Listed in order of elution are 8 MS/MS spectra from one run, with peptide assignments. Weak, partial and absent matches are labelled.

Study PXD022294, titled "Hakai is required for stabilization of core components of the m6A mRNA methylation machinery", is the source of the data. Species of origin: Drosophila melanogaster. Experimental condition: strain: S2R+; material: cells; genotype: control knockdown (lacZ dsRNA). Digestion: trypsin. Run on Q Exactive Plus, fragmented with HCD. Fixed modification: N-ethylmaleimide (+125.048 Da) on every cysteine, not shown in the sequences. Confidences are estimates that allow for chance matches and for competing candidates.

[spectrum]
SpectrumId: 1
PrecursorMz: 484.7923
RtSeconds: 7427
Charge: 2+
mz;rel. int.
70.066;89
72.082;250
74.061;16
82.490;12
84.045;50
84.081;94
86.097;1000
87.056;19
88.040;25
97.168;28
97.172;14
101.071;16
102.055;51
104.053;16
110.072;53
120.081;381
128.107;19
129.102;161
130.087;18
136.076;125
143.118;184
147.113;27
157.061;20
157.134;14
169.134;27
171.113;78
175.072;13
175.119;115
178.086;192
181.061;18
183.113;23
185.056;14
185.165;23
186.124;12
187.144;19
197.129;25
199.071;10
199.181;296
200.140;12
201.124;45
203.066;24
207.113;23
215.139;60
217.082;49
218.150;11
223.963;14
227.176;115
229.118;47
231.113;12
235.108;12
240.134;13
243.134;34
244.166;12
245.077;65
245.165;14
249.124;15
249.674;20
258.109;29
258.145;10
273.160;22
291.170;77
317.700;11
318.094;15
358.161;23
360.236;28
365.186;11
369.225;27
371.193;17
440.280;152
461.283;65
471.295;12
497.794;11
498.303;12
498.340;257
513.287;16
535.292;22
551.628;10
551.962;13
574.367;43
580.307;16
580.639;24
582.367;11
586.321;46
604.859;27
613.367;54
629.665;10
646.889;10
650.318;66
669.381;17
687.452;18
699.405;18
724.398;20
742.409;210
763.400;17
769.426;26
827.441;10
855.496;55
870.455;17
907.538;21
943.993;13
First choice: LLEDPILR - moderate, 70%; else IIEDPLLR - very low, 25%
Fragment ions, assuming the first: immonium P at 70.066; immonium E-18 at 84.045; immonium L/I at 86.097; immonium D at 88.040; immonium E at 102.055; y1 at 175.119; a2 at 199.181; b2 at 227.176; y4^2+ at 249.674; int(LED) at 358.161; y4 at 498.340; y5 at 613.367; y6-18 at 724.398; y6 at 742.409; y7 at 855.496

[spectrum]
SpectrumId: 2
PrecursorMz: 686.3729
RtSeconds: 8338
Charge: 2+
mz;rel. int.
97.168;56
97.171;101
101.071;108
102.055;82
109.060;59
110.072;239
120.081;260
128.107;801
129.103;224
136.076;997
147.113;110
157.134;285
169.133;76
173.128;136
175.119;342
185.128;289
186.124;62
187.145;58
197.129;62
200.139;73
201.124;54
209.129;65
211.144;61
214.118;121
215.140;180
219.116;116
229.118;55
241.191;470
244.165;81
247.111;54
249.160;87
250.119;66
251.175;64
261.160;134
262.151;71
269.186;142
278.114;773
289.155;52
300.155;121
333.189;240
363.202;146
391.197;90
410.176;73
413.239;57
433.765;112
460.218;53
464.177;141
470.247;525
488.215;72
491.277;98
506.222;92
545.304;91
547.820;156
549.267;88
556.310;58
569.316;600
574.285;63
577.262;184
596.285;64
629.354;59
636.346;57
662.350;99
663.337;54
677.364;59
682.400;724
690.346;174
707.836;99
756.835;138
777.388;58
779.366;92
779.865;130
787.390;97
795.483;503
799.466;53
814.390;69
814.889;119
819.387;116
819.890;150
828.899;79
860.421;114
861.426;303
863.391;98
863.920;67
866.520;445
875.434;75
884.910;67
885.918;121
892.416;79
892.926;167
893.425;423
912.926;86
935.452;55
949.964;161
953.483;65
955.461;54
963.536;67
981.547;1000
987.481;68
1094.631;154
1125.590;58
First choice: GGYIDALIVHASR - very high, 99%
Fragment ions: immonium H at 110.072; immonium Y at 136.076; int(AL-28) at 157.134; y1 at 175.119; int(AL) at 185.128; int(ID-28) at 201.124; int(ID) at 229.118; a3 at 250.119; y2 at 262.151; b3 at 278.114; int(IDA) at 300.155; y3 at 333.189; a4 at 363.202; b4 at 391.197; int(IDAL) at 413.239; y8^2+ at 433.765; y4 at 470.247; b5-18 at 488.215; y9^2+ at 491.277; b5 at 506.222; y10^2+ at 547.820; a6 at 549.267; y5 at 569.316; b6 at 577.262; y11^2+ at 629.354; a7 at 662.350; prec-18^2+ at 677.364; y6 at 682.400; b7 at 690.346; y7 at 795.483; y8 at 866.520; y9-18 at 963.536; y9 at 981.547; y10 at 1094.631

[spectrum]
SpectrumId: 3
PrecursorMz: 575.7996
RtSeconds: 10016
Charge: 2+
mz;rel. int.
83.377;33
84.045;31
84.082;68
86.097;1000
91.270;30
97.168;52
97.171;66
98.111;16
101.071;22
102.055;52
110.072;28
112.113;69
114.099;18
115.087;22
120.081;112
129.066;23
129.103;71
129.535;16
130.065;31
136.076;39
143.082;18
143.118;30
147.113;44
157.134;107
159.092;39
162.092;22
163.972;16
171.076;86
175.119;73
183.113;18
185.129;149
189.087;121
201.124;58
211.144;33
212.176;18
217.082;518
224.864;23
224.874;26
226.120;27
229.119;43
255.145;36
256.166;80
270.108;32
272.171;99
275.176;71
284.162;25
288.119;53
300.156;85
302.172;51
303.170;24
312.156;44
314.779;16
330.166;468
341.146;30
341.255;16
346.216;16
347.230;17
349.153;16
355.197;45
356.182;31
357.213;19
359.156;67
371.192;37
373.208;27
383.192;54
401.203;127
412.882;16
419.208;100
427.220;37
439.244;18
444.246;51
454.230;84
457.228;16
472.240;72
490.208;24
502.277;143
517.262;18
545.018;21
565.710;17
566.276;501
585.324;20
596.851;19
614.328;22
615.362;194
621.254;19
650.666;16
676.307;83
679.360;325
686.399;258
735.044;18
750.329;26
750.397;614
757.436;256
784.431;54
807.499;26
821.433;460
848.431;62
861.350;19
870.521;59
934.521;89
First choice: TDLAALFM[Oxidation]PR - very high, 99%
Fragment ions: immonium L/I at 86.097; int(AA-28) at 115.087; immonium F at 120.081; int(AA) at 143.082; int(LA-28) at 157.134; y1 at 175.119; int(LA) at 185.129; a2 at 189.087; int(DL-28) at 201.124; b2 at 217.082; int(DL) at 229.119; y2-17 at 255.145; int(LAA) at 256.166; y2 at 272.171; int(DLA) at 300.156; a3 at 302.172; b3-18 at 312.156; b3 at 330.166; int(DLAA) at 371.192; a4 at 373.208; b4-18 at 383.192; b4 at 401.203; y3 at 419.208; a5 at 444.246; b5-18 at 454.230; b5 at 472.240; y4-64 at 502.277; y4 at 566.276; b6 at 585.324; y5-64 at 615.362; y5 at 679.360; y6-64 at 686.399; y6 at 750.397; y7-64 at 757.436; y7 at 821.433; y8-64 at 870.521; y8 at 934.521

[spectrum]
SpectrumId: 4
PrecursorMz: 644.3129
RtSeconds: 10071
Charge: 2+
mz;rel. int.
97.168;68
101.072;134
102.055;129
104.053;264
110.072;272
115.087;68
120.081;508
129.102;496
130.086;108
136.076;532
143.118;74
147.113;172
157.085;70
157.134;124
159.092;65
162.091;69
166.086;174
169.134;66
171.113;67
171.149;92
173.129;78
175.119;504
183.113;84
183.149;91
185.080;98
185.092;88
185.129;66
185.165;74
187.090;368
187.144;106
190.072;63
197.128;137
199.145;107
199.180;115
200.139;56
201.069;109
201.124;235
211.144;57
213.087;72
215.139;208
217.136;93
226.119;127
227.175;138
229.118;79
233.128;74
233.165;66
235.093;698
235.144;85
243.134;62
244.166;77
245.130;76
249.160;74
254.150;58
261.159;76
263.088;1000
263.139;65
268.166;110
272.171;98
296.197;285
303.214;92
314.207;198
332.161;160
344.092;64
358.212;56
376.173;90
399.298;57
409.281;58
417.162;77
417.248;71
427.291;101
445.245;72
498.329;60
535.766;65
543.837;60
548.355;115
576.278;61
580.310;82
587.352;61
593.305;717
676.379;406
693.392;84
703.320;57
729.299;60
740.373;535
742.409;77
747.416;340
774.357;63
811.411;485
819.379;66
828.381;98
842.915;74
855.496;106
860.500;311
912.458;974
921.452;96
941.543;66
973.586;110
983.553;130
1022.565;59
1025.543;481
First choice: MMITAFPSSFR - very high, 99%
Fragment ions: immonium M at 104.053; immonium F at 120.081; y1 at 175.119; a2 at 235.093; b2 at 263.088; int(FPS) at 332.161; b3 at 376.173; y5-17 at 576.278; y5 at 593.305; y6 at 740.373; y7 at 811.411; y8 at 912.458; y9 at 1025.543

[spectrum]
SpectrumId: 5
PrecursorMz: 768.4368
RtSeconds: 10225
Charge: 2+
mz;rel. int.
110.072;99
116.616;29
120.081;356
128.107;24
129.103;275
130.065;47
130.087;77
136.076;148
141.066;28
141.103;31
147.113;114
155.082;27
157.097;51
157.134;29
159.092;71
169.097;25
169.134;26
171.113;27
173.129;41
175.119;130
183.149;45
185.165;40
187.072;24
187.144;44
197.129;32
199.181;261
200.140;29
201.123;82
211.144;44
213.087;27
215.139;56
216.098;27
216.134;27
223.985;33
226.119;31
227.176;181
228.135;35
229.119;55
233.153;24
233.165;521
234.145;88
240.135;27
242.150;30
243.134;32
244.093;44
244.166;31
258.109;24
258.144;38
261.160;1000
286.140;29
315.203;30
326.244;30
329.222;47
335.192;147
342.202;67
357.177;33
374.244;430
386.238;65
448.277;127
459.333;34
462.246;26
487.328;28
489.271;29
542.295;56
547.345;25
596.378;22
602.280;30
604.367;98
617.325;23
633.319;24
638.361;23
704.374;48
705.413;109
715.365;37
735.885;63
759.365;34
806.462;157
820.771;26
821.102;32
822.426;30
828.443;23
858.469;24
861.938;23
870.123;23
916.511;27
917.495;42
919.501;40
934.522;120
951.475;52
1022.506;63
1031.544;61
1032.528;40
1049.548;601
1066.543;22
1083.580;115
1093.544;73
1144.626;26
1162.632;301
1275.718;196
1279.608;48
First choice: IFLIDQTTGVITSK - very high, 99%
Fragment ions: immonium F at 120.081; y1-18 at 129.103; y1-17 at 130.087; y1 at 147.113; int(GV) at 157.097; int(IT-28) at 187.144; int(IT-18) at 197.129; int(LI-28) at 199.181; int(ID-28) at 201.123; int(IT) at 215.139; int(DQ-28) at 216.098; y2-18 at 216.134; int(LI) at 227.176; int(ID) at 229.119; a2 at 233.165; y2 at 234.145; int(TGV-18) at 240.135; int(DQ) at 244.093; int(TGV) at 258.144; b2 at 261.160; y3 at 335.192; int(LID) at 342.202; int(IDQ) at 357.177; b3 at 374.244; y4 at 448.277; a4 at 459.333; b4 at 487.328; int(FLID) at 489.271; y5 at 547.345; y6 at 604.367; y12^2+ at 638.361; y7 at 705.413; y8 at 806.462; y9-18 at 916.511; y9-17 at 917.495; y9 at 934.522; y10-18 at 1031.544; y10-17 at 1032.528; y10 at 1049.548; y11-18 at 1144.626; y11 at 1162.632; y12 at 1275.718

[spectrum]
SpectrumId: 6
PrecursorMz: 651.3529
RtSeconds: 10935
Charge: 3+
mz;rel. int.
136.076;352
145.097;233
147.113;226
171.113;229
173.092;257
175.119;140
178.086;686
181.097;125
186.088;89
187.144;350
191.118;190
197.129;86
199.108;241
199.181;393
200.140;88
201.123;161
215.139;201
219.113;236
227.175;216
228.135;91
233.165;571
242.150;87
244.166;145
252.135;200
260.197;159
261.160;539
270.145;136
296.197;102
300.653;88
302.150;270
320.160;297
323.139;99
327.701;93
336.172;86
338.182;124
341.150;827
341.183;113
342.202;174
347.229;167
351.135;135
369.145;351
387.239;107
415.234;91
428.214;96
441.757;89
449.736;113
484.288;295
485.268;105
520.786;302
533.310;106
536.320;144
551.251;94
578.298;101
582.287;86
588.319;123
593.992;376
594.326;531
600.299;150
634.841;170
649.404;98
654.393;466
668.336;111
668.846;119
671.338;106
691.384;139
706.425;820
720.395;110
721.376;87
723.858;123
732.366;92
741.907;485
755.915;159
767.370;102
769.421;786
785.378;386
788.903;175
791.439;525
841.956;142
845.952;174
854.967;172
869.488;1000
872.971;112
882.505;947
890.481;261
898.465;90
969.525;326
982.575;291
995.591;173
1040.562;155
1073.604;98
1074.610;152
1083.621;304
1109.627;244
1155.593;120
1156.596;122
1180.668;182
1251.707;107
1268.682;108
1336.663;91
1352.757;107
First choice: ATPTAASTAANILDGIHSLK - very high, 99%
Fragment ions: a2 at 145.097; y1 at 147.113; b2 at 173.092; a3 at 242.150; b3-18 at 252.135; y2 at 260.197; b3 at 270.145; y6^2+ at 327.701; int(IHS) at 338.182; int(PTAA) at 341.183; int(ILD) at 342.202; y3 at 347.229; int(PTAAS) at 428.214; y8^2+ at 441.757; y4 at 484.288; b7-18 at 582.287; y18^3+ at 593.992; y18^3+ 13C at 594.326; b7 at 600.299; y6 at 654.393; y14^2+ at 720.395; y15^2+ at 755.915; y7 at 769.421; y16^2+ at 791.439; y17^2+ at 841.956; y8 at 882.505; y18^2+ at 890.481; y9 at 995.591; y10 at 1109.627; y11 at 1180.668; y12 at 1251.707; y13 at 1352.757

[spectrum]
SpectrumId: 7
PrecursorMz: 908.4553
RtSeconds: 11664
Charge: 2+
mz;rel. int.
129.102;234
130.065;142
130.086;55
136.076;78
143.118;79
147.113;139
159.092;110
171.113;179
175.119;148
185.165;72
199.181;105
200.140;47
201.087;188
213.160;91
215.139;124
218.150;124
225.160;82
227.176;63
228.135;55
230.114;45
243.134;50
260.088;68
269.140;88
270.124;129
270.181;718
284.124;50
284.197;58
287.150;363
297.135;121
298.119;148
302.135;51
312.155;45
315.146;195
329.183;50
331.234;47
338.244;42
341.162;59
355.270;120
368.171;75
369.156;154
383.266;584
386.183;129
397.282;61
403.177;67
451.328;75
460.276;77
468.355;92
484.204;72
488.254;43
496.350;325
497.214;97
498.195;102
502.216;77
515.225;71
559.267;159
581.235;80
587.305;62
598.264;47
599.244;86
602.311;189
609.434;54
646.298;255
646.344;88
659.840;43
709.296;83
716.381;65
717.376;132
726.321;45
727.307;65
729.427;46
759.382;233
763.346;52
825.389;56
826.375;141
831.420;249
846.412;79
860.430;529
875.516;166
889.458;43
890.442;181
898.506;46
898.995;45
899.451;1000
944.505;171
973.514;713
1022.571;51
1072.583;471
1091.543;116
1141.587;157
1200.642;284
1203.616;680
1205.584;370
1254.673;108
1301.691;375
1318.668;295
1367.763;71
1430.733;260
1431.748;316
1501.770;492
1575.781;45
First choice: QWAETQVLTLSGVCR - very high, 99%
Fragment ions: immonium W at 159.092; y1 at 175.119; int(VL-28) at 185.165; int(QV-28) at 200.140; int(AE) at 201.087; int(VL) at 213.160; int(LT) at 215.139; int(QV) at 228.135; int(TQ) at 230.114; int(AET-18) at 284.124; a2 at 287.150; b2-18 at 297.135; b2-17 at 298.119; int(AET) at 302.135; b2 at 315.146; int(TQV) at 329.183; b3-18 at 368.171; b3-17 at 369.156; b3 at 386.183; y2 at 403.177; b4-18 at 497.214; b4-17 at 498.195; b4 at 515.225; y4 at 559.267; b5-18 at 598.264; b5-17 at 599.244; y5 at 646.298; b6-18 at 726.321; b6-17 at 727.307; y6 at 759.382; b7-18 at 825.389; b7-17 at 826.375; y7 at 860.430; prec-18^2+ at 899.451; y8 at 973.514; y9 at 1072.583; y10 at 1200.642; y11 at 1301.691; y12 at 1430.733; y12 13C at 1431.748; y13 at 1501.770

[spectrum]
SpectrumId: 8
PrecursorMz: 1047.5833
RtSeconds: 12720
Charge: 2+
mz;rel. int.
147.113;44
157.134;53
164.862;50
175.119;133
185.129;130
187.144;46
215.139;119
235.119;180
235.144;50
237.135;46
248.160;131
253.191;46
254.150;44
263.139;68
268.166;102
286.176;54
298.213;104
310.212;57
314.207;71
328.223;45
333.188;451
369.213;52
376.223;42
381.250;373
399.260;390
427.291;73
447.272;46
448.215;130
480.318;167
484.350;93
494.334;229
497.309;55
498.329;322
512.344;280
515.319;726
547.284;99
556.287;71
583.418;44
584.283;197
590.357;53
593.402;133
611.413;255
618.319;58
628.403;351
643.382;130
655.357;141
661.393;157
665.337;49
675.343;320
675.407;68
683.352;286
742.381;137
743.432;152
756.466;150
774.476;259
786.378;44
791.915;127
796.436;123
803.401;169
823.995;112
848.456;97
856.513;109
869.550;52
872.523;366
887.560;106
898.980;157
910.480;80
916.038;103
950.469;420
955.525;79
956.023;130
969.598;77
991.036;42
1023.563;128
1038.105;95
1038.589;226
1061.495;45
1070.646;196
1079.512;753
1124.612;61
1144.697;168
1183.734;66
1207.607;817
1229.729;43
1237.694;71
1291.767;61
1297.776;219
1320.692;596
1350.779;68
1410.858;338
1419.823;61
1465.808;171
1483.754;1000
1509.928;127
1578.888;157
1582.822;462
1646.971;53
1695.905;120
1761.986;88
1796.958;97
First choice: LAITLVYLKEFQGAVDSAR - very high, 99%
Fragment ions: a2 at 157.134; y1 at 175.119; b2 at 185.129; int(IT-28) at 187.144; int(IT) at 215.139; int(VY-28) at 235.144; int(VY) at 263.139; int(AIT-18) at 268.166; int(AIT) at 286.176; b3 at 298.213; int(ITL-18) at 310.212; int(TLV) at 314.207; int(ITL) at 328.223; y3 at 333.188; int(LVY) at 376.223; b4-18 at 381.250; b4 at 399.260; int(ITLV) at 427.291; y4 at 448.215; a5 at 484.350; b5-18 at 494.334; b5 at 512.344; y5 at 547.284; a6 at 583.418; b6-18 at 593.402; b6 at 611.413; y6 at 618.319; y7 at 675.343; y13^2+ at 742.381; b7-18 at 756.466; b7 at 774.476; y8-17 at 786.378; y14^2+ at 791.915; y8 at 803.401; y15^2+ at 848.456; b8-18 at 869.550; b8 at 887.560; y16^2+ at 898.980; y9 at 950.469; y17^2+ at 955.525; y17^2+ 13C at 956.023; y18^2+ at 991.036; y10-18 at 1061.495; y10 at 1079.512; b10 at 1144.697; y11 at 1207.607; b11 at 1291.767; y12 at 1320.692; b12 at 1419.823; y13 at 1483.754; y14 at 1582.822; y15 at 1695.905; b16 at 1761.986; y16 at 1796.958